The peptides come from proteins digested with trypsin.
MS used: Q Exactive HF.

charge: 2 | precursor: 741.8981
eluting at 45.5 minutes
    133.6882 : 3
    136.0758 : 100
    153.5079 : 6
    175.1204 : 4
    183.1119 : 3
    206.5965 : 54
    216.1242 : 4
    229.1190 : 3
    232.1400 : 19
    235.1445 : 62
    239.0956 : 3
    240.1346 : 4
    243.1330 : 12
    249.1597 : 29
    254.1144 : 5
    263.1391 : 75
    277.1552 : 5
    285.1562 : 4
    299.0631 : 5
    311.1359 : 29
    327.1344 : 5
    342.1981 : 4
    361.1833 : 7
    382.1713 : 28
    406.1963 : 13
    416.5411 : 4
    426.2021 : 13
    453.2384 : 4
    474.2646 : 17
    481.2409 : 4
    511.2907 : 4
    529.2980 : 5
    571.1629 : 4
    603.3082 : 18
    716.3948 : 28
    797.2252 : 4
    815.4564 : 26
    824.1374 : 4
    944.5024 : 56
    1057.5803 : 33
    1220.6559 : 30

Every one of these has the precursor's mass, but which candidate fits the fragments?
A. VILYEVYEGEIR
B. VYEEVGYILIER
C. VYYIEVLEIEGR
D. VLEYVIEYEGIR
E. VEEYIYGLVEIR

(C)
For the b and y ions, the match counts are 3 for A, 3 for B, 13 for C, 3 for D and 2 for E.

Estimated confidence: 99%
Interpreted peaks: Y immonium (136.0758), y1 (175.1204), internal-EV (229.1190), y2 (232.1400), a2 (235.1445), internal-IE (243.1330), internal-YI-CO (249.1597), b2 (263.1391), internal-YI (277.1552), internal-YY (327.1344), y3 (361.1833), internal-YIE (406.1963), b3 (426.2021), y4 (474.2646), y9^2 (529.2980), y5 (603.3082), y6 (716.3948), y7 (815.4564), y8 (944.5024), y9 (1057.5803), y10 (1220.6559)